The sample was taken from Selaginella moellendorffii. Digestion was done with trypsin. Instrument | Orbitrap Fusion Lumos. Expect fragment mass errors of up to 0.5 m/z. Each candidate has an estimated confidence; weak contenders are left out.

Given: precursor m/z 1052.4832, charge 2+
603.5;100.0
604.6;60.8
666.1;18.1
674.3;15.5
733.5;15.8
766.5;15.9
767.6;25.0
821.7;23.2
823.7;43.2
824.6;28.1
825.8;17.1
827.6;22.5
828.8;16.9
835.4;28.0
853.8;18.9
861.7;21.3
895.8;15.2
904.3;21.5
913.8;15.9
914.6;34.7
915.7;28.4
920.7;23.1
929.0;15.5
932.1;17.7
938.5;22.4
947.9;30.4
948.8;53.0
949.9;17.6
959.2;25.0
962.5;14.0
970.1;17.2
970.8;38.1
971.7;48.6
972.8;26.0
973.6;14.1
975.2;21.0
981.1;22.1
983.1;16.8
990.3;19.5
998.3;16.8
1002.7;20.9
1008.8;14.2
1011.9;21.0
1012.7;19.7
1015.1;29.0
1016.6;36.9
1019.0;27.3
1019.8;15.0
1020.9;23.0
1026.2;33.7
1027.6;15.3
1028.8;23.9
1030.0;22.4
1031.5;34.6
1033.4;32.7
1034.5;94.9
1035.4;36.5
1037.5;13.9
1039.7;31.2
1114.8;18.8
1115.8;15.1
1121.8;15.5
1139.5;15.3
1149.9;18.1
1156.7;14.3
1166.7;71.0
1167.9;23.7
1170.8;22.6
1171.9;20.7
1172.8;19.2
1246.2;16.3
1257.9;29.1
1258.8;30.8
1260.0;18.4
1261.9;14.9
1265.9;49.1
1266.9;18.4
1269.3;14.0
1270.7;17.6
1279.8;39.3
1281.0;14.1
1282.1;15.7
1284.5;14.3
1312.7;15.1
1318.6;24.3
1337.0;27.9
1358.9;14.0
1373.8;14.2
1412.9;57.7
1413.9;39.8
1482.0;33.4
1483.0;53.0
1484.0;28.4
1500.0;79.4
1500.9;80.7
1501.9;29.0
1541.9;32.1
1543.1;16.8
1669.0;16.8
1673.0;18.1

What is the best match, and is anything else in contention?
* SFGSALEFVW(diox)SQEGDSAVR [0.90]

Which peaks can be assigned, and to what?
y(7): 733.5
b(8)-H2O: 821.7
y(8): 861.7
b(9)-H2O: 920.7
y(9): 948.8
y(9) iso1: 949.9
b(10): 1156.7
y(10): 1166.7
y(10) iso1: 1167.9
y(11): 1265.9
y(11) iso1: 1266.9
y(12): 1412.9
y(12) iso1: 1413.9
b(13): 1500.9
b(13) iso1: 1501.9
y(13): 1541.9
y(13) iso1: 1543.1
b(15): 1673.0

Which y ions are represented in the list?
y7, y8, y9, y10, y11, y12 and y13.

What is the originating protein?
Beta'-coat protein (SELMODRAFT_77968, D8QUM2), residues 382 to 400 (other genes whose proteins hold it: 1).

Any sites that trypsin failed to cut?
No.

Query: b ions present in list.
b10, b13 and b15.